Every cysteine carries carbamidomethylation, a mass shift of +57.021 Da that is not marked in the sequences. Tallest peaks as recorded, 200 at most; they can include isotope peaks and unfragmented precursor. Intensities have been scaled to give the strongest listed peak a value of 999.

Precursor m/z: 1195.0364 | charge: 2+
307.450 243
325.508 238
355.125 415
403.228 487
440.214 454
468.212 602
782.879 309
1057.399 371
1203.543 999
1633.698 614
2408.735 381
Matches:
1. QADGLALSGDEEPEETASADVER (0.60)
Precursor neutral mass: 2388.058 Da
Peak labels: 1203.543 -> y11; 1633.698 -> y15; 468.212 -> b5-NH3; 403.228 -> y3; 355.125 -> b4-NH3

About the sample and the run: Experimental condition: organism: Bacillus sp. Peptides were produced with trypsin as the protease.